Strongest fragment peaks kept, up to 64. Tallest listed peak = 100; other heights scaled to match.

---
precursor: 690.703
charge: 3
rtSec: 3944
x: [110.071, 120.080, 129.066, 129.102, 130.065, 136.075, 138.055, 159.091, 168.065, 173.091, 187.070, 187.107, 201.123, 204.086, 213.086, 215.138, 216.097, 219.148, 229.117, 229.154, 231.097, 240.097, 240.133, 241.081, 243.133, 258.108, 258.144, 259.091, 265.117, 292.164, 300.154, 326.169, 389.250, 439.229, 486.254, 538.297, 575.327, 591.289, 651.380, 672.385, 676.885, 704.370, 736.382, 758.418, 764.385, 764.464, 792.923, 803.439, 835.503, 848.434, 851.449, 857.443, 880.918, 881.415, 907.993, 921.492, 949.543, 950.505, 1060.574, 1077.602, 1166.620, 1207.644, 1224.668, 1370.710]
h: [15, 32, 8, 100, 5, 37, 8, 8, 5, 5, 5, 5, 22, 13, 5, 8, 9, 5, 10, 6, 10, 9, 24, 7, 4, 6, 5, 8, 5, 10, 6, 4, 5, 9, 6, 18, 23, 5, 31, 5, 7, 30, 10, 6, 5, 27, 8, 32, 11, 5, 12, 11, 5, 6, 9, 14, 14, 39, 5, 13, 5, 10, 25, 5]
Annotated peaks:
mz,ion
389.250,y3 +TRL
575.327,y4 +W
704.370,y5 +E
803.439,y6 +V
950.505,y7 +F
1207.644,y9 +EK
1370.710,y10 +Y
736.382,y11^2 +T
792.923,y12^2 +L
857.443,y13^2 +E
921.492,y14^2 +K
229.117,b2 +VE
486.254,b4 +KE
848.434,y13-H2O^2
201.123,a2
120.080,F immonium
136.075,Y immonium
159.091,W immonium
Candidates, best first: {"VEKELTYEKFVEWTRL": "confident, 99%"}
Chemical formula: C97H148N22O28 | Matched intensity: 37% | Backbone bonds with an ion: 11 of 15 | Taxon: Homo sapiens | Precursor neutral mass: 2069.087 Da
Another precursor seems to contribute: EQLGEYKFQNALLVRYT (3+), giving b2 258.108, y3 439.229, y4 538.297, y5 651.380, y6 764.464, y7 835.503, y8 949.543, y9 1077.602, y10 1224.668

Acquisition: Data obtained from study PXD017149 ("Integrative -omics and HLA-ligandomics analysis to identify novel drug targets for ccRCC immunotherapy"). The biological source of the sample is Homo sapiens. A protease was not used on the sample before the peptides were measured. The mass spectrometer used was LTQ Orbitrap, with HCD as the fragmentation method.